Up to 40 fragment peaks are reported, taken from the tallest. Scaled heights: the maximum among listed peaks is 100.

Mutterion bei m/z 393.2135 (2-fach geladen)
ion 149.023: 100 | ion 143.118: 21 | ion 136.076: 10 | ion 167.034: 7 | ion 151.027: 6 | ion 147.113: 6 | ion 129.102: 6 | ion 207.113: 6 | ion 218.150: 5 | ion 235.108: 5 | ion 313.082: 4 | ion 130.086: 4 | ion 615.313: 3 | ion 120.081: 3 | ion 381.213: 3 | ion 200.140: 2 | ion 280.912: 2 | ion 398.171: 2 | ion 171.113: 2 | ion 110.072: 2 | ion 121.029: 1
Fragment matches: y1 +K (147.113), y2 +A (218.150), y3 +Y (381.213), y5 +SF (615.313), b2 +GL (171.113), y1-H2O (129.102), y1-NH3 (130.086), y2-H2O (200.140), a2 (143.118), int(SFY) (398.171), Imm-F (120.081), Imm-Y (136.076)
Best candidate: GLSFYAK, 0.75

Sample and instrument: Species of origin: Rattus norvegicus. Recorded for this sample: method: nanoLC-MS/MS, data-dependent acquisition, label-free. Protease: trypsin.